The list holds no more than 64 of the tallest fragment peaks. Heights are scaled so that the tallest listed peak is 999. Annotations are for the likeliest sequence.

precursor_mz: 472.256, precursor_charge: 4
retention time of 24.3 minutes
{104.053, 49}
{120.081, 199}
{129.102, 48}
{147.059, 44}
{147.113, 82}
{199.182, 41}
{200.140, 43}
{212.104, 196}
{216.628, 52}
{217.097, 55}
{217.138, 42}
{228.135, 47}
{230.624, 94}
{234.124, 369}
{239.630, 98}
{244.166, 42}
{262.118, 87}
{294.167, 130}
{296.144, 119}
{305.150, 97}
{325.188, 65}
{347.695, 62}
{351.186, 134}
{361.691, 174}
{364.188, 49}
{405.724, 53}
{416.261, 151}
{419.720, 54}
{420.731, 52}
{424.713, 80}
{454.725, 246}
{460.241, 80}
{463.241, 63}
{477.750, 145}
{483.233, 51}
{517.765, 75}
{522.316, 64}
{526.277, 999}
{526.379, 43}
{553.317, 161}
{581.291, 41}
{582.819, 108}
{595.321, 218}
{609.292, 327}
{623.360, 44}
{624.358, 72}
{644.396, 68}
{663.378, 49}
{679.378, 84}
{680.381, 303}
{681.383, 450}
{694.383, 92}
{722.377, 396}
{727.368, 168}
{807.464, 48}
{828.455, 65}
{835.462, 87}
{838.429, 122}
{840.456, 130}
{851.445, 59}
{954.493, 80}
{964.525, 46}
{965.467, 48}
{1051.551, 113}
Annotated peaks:
ion	m/z
M immonium	104.053
internal NL-CO	200.140
internal PN	212.104
internal NL	228.135
b4-H2O++	230.624
b4++	239.630
b2	294.167
b5-H2O++	296.144
b5++	305.150
internal IPN	325.188
y9+++	351.186
b6++	361.691
y6++	364.188
y4	416.261
y7++	420.731
b4-H2O	460.241
y8++	477.750
y9-NH3++	517.765
y9++	526.277
y5	553.317
y10++	582.819
b5	609.292
a6	694.383
b6	722.377
y6	727.368
a7	807.464
b7	835.462
y7	840.456
y8	954.493
y9	1051.551
Candidates:
* RHPSMLIPNLC[Propionamide]HGLAR | fair

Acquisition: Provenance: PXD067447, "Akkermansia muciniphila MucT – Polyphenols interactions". Organism: Akkermansia muciniphila ATCC BAA-835. The sample was digested using trypsin. The instrument in this experiment was Orbitrap Exploris 480; ions were fragmented by HCD.